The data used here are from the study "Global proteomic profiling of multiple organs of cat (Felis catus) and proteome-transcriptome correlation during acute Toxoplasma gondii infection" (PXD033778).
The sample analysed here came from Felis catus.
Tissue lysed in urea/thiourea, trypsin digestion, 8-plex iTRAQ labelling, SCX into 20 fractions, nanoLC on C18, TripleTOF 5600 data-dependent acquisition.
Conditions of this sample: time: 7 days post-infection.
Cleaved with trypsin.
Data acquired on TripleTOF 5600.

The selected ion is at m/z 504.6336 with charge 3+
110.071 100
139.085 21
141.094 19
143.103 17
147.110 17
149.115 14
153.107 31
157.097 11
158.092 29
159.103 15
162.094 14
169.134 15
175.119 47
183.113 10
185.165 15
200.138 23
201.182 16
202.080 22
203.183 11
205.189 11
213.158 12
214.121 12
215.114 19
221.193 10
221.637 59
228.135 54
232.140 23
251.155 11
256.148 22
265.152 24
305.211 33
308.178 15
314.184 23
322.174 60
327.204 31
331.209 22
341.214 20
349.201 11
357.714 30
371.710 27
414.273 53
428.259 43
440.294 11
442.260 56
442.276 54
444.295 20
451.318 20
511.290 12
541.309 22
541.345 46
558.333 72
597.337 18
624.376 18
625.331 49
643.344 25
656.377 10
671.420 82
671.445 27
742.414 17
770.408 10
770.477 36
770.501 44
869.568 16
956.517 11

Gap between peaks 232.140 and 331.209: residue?
The interval measures 99.069 and matches valine (V), residue mass 99.068.

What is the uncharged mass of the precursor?
That works out to 1510.879 Da: (m/z − 1.00728) × 3.

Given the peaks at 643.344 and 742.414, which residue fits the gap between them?
Gap: 99.070 | Match: valine (V) | Residue mass: 99.068

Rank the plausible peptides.
  (itraq8)-HSNVVINLVGR (confidence 99%)

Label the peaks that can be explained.
y1 175.119; y2 232.140; y3 331.209; y4 444.295; y5 558.333; y6 671.420; y7 770.477; y8 869.568; b1 442.276; b1^2 221.637; b2^2 265.152; b3 643.344; b3^2 322.174; b4 742.414; b4^2 371.710; y1-NH3 158.092; y2-NH3 215.114; y3-NH3 314.184; y5-NH3 541.309; b2-H2O 511.290; b2-H2O^2 256.148; b3-H2O 625.331; a1 414.273; int. VG 157.097; int. VI-CO 185.165; int. IN-CO 200.138; int. SN 202.080; int. VI 213.158; int. IN 228.135; int. VIN 327.204; Imm-H 110.071; cleaved tag 305.211

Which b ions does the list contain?
b1, b2, b3 and b4.

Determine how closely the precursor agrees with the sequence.
Computed m/z 504.6368, giving -6.4 ppm error.